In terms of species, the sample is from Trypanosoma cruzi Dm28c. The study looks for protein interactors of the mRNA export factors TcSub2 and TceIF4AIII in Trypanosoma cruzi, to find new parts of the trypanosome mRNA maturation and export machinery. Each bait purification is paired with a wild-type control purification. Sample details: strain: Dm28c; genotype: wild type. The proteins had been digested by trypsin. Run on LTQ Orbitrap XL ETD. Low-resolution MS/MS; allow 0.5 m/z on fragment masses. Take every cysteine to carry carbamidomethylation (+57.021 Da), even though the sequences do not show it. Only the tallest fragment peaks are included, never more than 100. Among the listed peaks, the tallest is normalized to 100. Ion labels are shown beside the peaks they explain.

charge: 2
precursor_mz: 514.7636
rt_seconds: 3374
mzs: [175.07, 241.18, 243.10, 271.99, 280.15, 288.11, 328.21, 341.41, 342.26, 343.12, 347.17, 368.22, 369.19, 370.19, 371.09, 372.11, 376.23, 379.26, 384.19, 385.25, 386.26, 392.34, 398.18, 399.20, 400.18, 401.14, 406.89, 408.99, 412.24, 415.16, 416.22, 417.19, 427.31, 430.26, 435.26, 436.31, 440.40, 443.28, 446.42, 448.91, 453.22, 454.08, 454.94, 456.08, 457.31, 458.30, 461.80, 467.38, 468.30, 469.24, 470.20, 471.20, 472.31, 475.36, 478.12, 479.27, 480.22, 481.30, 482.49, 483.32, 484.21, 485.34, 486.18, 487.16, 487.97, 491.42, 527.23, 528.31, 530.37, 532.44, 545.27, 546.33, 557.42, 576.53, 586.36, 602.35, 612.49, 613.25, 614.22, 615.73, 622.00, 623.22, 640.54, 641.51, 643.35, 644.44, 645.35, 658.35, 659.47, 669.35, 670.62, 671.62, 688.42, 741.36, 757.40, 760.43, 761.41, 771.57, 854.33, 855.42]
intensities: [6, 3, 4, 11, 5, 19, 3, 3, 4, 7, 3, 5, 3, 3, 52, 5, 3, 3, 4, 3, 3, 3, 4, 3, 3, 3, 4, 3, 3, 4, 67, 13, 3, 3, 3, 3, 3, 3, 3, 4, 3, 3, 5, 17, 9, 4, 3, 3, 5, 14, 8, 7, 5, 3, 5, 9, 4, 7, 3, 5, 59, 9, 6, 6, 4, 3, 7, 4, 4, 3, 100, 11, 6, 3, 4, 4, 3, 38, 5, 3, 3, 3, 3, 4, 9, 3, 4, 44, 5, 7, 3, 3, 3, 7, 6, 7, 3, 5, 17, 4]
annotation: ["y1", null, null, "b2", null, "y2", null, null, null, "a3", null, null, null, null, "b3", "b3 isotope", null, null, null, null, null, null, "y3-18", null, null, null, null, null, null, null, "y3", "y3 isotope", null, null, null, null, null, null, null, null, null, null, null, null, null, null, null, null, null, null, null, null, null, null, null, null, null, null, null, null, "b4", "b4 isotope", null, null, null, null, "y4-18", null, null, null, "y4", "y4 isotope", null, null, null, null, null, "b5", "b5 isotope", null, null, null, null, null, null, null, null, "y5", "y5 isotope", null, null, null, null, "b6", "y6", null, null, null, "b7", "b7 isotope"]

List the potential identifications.
(-17.03)-QCVLEQLR (prob. 0.85); alternatively (-17.03)-QCVLEQIR (prob. 0.15)
The sequence fits with Ile and with Leu.

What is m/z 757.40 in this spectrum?
mz=757.40; ion=y6; description=the last 6 residues (VLEQLR), charge 1+

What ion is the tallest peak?
m/z 545.27 represents y4, namely the last 4 residues (EQLR), charge 1+.